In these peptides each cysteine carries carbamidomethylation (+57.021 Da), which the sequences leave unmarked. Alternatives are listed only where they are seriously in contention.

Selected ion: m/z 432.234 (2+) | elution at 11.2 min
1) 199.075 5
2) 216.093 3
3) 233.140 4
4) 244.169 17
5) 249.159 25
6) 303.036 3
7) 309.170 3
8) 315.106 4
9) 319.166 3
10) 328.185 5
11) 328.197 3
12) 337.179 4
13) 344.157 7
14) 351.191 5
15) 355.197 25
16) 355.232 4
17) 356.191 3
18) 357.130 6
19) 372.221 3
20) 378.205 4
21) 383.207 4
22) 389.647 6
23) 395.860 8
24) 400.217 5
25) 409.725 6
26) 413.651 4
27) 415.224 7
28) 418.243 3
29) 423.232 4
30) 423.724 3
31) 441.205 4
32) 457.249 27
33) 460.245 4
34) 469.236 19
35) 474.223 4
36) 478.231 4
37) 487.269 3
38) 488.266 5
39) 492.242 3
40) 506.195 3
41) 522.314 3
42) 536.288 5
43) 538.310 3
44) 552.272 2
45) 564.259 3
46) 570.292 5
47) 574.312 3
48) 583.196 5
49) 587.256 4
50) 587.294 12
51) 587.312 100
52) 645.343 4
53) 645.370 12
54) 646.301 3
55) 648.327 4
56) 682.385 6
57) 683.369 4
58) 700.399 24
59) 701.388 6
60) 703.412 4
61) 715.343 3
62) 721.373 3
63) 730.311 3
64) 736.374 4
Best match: YITNQPK, 99%
Elemental formula: C39H62N10O12
Theoretical neutral mass: 862.4549 Da
Bond coverage: 5 of 6
Observed mass: 862.453 Da
Annotated peaks: 587.312 y5 | 249.159 a2 | 355.197 y3-NH3 | 700.399 y6 | 469.236 y4-NH3 | 244.169 y2 | 344.157 int(TNQ) | 682.385 y6-H2O | 570.292 y5-NH3 | 423.232 p-H2O^2+ | 441.205 int(TNQP) | 378.205 b3 | 683.369 y6-NH3 | 492.242 b4 | 372.221 y3 | 423.724 p-NH3^2+

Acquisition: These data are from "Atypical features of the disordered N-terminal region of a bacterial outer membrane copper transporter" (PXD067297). Source species: Caulobacter vibrioides NA1000. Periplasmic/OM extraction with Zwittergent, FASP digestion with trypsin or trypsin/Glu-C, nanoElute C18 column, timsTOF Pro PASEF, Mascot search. Sample conditions: strain: NA1000; medium: PYE. The peptides come from proteins digested with trypsin. Which instrument? timsTOF Pro.